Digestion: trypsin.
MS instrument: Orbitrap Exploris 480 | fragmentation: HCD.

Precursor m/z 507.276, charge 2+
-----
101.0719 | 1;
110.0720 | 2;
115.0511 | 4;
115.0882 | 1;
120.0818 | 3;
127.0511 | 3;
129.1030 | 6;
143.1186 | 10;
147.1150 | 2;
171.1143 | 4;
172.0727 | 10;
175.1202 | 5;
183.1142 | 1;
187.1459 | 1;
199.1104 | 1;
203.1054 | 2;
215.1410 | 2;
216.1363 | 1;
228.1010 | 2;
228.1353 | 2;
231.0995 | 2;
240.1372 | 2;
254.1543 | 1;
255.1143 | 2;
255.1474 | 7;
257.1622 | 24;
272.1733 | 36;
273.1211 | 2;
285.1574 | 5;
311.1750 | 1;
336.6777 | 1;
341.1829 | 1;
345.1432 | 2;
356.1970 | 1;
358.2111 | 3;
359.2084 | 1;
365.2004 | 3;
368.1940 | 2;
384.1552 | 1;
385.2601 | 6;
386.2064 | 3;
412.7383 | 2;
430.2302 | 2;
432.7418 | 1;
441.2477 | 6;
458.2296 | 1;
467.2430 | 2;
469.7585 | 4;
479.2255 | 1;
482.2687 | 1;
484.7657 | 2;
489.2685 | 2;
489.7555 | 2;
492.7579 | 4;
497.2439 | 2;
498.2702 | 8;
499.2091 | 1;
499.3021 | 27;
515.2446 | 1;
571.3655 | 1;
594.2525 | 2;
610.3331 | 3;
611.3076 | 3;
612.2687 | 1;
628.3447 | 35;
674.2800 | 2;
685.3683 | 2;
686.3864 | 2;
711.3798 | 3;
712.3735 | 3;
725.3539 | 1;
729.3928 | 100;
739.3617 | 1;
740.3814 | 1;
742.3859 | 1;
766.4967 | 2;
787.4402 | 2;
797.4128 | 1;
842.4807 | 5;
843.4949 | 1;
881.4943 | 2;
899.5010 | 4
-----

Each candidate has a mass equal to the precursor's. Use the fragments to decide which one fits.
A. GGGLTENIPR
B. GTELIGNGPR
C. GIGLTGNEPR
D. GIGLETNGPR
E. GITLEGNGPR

A

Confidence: firm
Peak identities: 175.1202 [y1 +R], 272.1733 [y2 +P], 385.2601 [y3 +I], 499.3021 [y4 +N], 628.3447 [y5 +E], 729.3928 [y6 +T], 365.2004 [y6^2], 842.4807 [y7 +L], 899.5010 [y8 +G], 115.0511 [b2 +GG], 172.0727 [b3 +G], 285.1574 [b4 +L], 386.2064 [b5 +T], 515.2446 [b6 +E], 255.1474 [y2-17], 610.3331 [y5-18], 711.3798 [y6-18], 712.3735 [y6-17], 356.1970 [y6-18^2], 412.7383 [y7-18^2], 881.4943 [y8-18], 441.2477 [y8-18^2], 469.7585 [y9-18^2], 368.1940 [b5-18], 497.2439 [b6-18], 612.2687 [b7-17], 725.3539 [b8-17], 257.1622 [a4], 358.2111 [a5], 498.2702 [precursor-18^2], 143.1186 [int. GL-28], 171.1143 [int. GL], 187.1459 [int. LT-28], 203.1054 [int. TE-28], 215.1410 [int. LT], 228.1353 [int. NI], 231.0995 [int. TE], 345.1432 [int. TEN], 458.2296 [int. LTEN]